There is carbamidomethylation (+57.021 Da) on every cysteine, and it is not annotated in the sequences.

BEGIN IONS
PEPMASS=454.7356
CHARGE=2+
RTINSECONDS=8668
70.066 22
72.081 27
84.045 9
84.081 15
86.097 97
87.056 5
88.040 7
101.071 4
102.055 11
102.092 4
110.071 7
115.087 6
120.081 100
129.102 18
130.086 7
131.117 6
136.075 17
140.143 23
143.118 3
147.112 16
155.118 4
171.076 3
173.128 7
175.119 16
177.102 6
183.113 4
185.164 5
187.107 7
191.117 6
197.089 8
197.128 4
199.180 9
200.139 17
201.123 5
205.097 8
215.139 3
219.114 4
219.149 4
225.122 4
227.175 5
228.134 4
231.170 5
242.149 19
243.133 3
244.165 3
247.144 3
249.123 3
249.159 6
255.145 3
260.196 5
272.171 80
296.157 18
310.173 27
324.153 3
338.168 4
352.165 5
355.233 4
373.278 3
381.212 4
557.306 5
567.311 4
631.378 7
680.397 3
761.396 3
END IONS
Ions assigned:
120.081 → F immonium
272.171 → y2
72.081 → V immonium
70.066 → P immonium
175.119 → y1
205.097 → b2
88.040 → D immonium
177.102 → a2
352.165 → b3
557.306 → y5
761.396 → y7
255.145 → y2-NH3
Sequence: FGFAVDPR
Estimated confidence: 99%
Modified residues: none
Molecular formula: C43H61N11O11
Theoretical neutral mass: 907.4552 Da
Precursor error: +1.6 ppm
Matched intensity: 37%
Bond coverage: 5 of 7
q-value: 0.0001
Taxon: Danio rerio

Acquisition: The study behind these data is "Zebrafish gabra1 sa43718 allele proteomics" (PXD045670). The specimen is from Danio rerio. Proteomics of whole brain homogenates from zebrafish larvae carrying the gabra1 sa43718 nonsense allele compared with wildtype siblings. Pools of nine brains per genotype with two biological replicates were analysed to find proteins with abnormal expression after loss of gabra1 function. The sample: material: whole brain homogenate. The digestion used trypsin. What were the spectra measured on? Q Exactive.